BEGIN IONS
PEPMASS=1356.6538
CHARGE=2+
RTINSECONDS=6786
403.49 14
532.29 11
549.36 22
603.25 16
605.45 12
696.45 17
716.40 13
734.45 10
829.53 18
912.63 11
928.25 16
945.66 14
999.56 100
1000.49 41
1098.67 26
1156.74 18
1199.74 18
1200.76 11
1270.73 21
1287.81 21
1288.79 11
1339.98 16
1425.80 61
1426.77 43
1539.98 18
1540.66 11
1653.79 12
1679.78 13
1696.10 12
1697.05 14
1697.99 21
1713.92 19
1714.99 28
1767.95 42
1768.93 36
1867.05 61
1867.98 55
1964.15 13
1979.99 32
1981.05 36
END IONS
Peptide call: QAGYEAIIVNNNPETVSTDFSISDK (confidence 0.99)
PTMs: none; Formula: C117H182N30O44; Protein: Carbamoyl phosphate synthase pyrimidine-specific large chain (pyrAB, P25994); Protein positions: 583-607; Species: Bacillus subtilis; Residues the ladder does not order: Q1-I7, P13-E14, T18-D19, F20-K25
Ions assigned: 696.45 (y6), 912.63 (y8), 999.56 (y9), 1098.67 (y10), 1199.74 (y11), 1425.80 (y13), 1539.98 (y14), 1653.79 (y15), 1767.95 (y16), 1867.05 (y17), 1979.99 (y18), 945.66 (b9), 1287.81 (b12), 1713.92 (b16), 532.29 (b5-NH3), 603.25 (b6-NH3), 716.40 (b7-NH3), 829.53 (b8-NH3), 1156.74 (b11-NH3), 1270.73 (b12-NH3), 1696.10 (b16-H2O), 549.36 (b5 or y5), 1000.49 (y9 M+1), 1200.76 (y11 M+1), 1288.79 (b12 M+1), 1426.77 (y13 M+1), 1768.93 (y16 M+1), 1867.98 (y17 M+1), 1981.05 (y18 M+1)

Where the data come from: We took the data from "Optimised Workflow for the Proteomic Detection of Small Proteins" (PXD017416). Derived from Bacillus subtilis subsp. subtilis str. 168. Recorded for this sample: strain: 168 trp+; material: cells; extract: trypsin digest; method: LTQ Orbitrap Elite, CID. The enzyme used for digestion was trypsin. Tandem mass spectra were obtained by CID. Low-resolution MS/MS; allow 0.5 m/z on fragment masses.